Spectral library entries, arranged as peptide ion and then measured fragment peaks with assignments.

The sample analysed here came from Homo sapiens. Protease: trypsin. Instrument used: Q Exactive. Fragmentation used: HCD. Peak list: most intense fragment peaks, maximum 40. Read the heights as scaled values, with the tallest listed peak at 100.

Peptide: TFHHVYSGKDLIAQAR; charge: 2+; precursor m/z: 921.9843
(1506.664 13) / (1497.719 6) / (1457.787 15) = y13 / (1360.606 19) /
(1320.735 25) = y12 / (1221.667 54) = y11 / (1158.520 5) / (1059.599 11) /
(1058.592 6) = y10 / (971.559 11) = y9 / (899.497 22) / (879.434 11) /
(813.411 6) / (797.930 13) = y14++ / (790.409 6) = b14-H2O++ / (729.901 11) = y13++ 13C /
(729.398 11) = y13++ / (683.423 6) / (671.422 20) = y6 / (628.839 12) /
(628.339 12) / (622.309 16) = b5 / (523.245 17) = b4 / (495.247 12) = a4 /
(386.184 47) = b3 / (368.173 14) = b3-H2O / (366.140 6) / (325.188 5) /
(275.126 6) = int. HH / (226.119 17) / (209.140 11) / (204.087 47) /
(187.145 13) / (175.120 21) = y1 / (168.067 24) / (144.066 7) /
(138.066 6) / (138.056 100) / (136.076 12) = imm Y / (129.103 39)
Estimated probability: 0.99

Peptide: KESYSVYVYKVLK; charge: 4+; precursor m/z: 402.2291
(749.495 5) = y6 / (651.424 6) / (650.429 12) = y5 / (359.269 4) = y3 /
(345.177 15) = b3 / (327.167 4) = b3-H2O / (295.104 8) / (292.165 7) = int. YK /
(260.198 6) = y2 / (258.145 6) = b2 / (240.135 4) = b2-H2O / (235.145 25) /
(225.044 5) / (213.304 4) / (199.182 5) / (171.138 5) /
(171.113 3) / (159.113 8) / (147.114 5) = y1 / (140.144 18) /
(136.076 100) = imm Y / (133.086 3) / (129.103 26) = y1-H2O / (124.077 3) /
(120.081 4) / (119.050 5)
Estimated probability: 0.99

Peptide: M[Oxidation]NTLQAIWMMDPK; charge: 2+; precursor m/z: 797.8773
(1119.542 6) = y9 / (991.477 14) = y8 / (920.438 7) = y7 / (910.430 6) /
(807.355 19) = y6 / (621.278 8) = y5 / (564.198 6) = int. WMMD / (490.232 8) = y4 /
(371.209 7) = int. AIW / (363.134 26) = b3 / (359.191 4) = y3 / (345.123 28) = b3-H2O /
(339.169 6) / (326.918 4) / (325.187 5) / (318.128 4) = int. WM /
(313.188 21) = int. LQA / (299.137 7) = b3-CH4SO / (281.126 5) / (262.087 54) = b2 /
(245.059 14) = b2-NH3 / (244.167 100) = y2 / (226.156 8) = y2-H2O / (217.065 19) /
(216.098 5) = int. NT / (215.141 5) = int. TL / (198.088 16) = b2-CH4SO / (191.119 4) /
(187.146 4) = int. TL-CO / (181.061 8) / (172.110 3) / (153.065 3) /
(147.113 16) = y1 / (136.076 5) / (129.103 16) = y1-H2O / (120.082 5) /
(110.072 4)
Estimated probability: 0.99

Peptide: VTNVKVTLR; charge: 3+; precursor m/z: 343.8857
(715.486 6) = y6 / (616.417 18) = y5 / (530.306 3) / (489.324 5) /
(484.289 6) / (456.297 3) / (431.238 6) / (416.260 3) /
(414.212 5) / (389.254 10) = y3 / (385.222 14) / (359.241 3) /
(315.166 4) = b3 / (308.713 3) = y5++ / (303.178 5) / (288.203 6) = y2 /
(286.151 3) / (271.177 3) = y2-NH3 / (228.651 3) / (216.099 23) = int. TN /
(187.145 2) / (186.124 10) = y3-H2O++ / (181.062 2) / (175.120 31) = y1 /
(171.078 4) / (169.098 4) / (158.094 8) = y1-NH3 / (136.076 12) /
(130.087 5) / (129.103 25) / (129.067 9) / (128.108 22) /
(120.082 12) / (113.036 2) / (112.088 4) = imm R-NH3 / (101.072 7) /
(84.082 17) = imm K-NH3 / (84.046 9) / (74.061 13) = imm T / (72.082 100) = imm V
Estimated probability: 0.99